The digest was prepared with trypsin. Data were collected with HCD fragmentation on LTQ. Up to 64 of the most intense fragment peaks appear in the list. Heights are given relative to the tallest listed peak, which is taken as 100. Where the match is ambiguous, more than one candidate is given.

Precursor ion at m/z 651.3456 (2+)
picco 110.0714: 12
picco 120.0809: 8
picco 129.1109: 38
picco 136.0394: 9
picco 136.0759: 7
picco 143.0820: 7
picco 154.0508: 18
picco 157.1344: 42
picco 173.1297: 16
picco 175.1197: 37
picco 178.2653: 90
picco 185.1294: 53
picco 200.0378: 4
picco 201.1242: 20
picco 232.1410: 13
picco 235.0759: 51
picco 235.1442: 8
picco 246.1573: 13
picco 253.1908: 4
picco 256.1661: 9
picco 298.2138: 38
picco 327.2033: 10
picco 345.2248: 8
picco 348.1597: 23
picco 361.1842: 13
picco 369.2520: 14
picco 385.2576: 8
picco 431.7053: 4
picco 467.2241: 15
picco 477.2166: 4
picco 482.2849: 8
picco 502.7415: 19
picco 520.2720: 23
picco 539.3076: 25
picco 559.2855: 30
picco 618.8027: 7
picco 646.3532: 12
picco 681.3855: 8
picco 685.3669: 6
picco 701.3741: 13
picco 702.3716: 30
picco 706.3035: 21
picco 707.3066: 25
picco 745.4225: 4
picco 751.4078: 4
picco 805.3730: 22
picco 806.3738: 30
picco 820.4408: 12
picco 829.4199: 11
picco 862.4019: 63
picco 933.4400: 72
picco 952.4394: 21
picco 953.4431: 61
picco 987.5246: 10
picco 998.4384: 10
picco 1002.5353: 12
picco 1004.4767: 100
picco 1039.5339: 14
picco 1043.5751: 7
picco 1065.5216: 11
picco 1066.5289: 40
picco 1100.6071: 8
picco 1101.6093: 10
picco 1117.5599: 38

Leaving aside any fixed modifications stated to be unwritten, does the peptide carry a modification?
Yes. The peptide carries the following: carbamidomethylation on C6.

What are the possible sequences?
ALLAAC(cam)YGHLGR (confidence 99%)

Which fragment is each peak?
1004.4767  y9
933.4400  y8
862.4019  y7
185.1294  b2
157.1344  a2
1117.5599  y10
298.2138  b3
175.1197  y1
702.3716  y6
559.2855  y10++
539.3076  y5
502.7415  y9++
467.2241  y8++
369.2520  b4
232.1410  y2
110.0714  imm H
256.1661  internal LAA
345.2248  y3
482.2849  y4
136.0759  imm Y
143.0820  internal AA
431.7053  y7++
Another precursor seems to contribute: SM(ox)IFVTEDGER (2+, m/z 650.30): b2 235.0759, b3 348.1597, y3 361.1842, y6 706.3035, y7 805.3730, y8 952.4394, y9 1065.5216